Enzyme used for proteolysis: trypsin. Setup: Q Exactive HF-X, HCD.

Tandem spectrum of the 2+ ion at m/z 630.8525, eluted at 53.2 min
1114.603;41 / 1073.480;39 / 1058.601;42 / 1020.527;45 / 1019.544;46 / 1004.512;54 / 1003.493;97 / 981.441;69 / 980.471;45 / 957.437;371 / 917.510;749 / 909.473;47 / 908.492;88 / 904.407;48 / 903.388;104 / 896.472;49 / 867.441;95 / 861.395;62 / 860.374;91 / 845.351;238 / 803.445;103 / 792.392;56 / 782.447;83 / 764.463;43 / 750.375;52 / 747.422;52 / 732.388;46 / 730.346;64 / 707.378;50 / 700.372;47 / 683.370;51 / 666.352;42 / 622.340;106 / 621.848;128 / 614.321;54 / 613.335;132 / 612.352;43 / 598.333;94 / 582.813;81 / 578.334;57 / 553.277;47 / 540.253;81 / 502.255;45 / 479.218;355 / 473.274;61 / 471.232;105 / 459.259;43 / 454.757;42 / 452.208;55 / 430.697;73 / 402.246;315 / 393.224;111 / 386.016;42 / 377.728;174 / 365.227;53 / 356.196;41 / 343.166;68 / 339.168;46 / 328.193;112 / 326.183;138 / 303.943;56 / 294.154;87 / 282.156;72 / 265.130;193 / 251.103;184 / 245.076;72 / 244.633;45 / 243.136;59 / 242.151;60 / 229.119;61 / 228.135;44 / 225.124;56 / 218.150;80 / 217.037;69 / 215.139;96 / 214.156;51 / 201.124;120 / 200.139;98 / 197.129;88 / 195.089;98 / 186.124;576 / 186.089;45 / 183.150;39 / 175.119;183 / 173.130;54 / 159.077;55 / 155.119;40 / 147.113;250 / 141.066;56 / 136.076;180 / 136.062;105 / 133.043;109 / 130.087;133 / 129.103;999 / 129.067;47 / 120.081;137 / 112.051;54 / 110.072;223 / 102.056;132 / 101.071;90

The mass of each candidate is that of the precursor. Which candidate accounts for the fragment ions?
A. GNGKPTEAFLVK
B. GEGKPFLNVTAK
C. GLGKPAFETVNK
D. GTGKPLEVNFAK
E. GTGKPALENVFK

The answer is GTGKPLEVNFAK, option D.

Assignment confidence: firm
Peaks accounted for:
129.10: y1-18
917.51: y8
147.11: y1
326.18: b4-18
120.08: imm. F
130.09: y1-17
102.06: imm. E
621.85: p-18^2
201.12: y2-17
622.34: p-17^2
803.45: y7-17
200.14: y2-18
782.45: b8
218.15: y2
578.33: y5
141.07: b2-18
159.08: b2
683.37: b7
707.38: y6
896.47: b9
700.37: PLEVNF internal
459.26: y8^2
666.35: b7-17
1114.60: b11